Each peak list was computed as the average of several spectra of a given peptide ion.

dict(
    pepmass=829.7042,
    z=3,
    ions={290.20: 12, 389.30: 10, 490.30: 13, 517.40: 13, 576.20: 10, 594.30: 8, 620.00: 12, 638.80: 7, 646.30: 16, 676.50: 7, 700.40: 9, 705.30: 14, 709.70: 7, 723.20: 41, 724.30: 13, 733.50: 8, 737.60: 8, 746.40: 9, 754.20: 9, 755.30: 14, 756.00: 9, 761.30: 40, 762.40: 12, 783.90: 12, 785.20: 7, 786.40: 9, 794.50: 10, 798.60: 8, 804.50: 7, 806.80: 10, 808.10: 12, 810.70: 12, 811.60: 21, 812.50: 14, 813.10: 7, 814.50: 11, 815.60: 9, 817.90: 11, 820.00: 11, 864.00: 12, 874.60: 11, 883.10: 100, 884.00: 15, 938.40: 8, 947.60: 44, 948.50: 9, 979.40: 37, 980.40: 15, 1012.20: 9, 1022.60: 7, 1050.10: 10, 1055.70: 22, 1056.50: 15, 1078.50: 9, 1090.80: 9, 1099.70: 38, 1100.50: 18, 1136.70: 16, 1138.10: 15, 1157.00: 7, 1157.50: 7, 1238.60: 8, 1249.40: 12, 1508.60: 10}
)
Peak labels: y2 +DR (290.20); y3 +V (389.30); y4 +Q (517.40); y5 +E (646.30); y6 +D (761.30); y8 +FA (979.40); y8^2+ (490.30); y9 +V (1078.50); y10 +C(+57.02) (1238.60); y10^2+ (620.00); y11^2+ +I (676.50); y12^2+ +N (733.50); y13^2+ +T (783.90); y15^2+ +PT (883.10); y16^2+ +E (947.60); y17^2+ +E (1012.20); y18^2+ +S (1055.70); b5 (594.30); b6 +E (723.20); b9 +PTT (1022.60); b11 +NI (1249.40); b13 +C(+57.02)V (1508.60); b13^2+ (755.30); b15^2+ +FA (864.00); b18^2+ +DEQ (1050.10); b19^2+ +V (1099.70); b20^2+ +D (1157.00); y16-18^2+ (938.40); b5-18 (576.20); b12^2+ or b6-18 (705.30); b6 isotope (724.30); y6 isotope (762.40); y8 isotope (980.40)
Best candidate: DVYSEEPTTNIC(+57.02)VFADEQVDR
Estimated probability: 0.99
Order not fixed by the main ion series: D1-Y3, P7-T8, F14-A15

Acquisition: The sample was taken from Rattus norvegicus. Fragmentation method: CID. Fragment masses are of low resolution, good to about 0.5 m/z.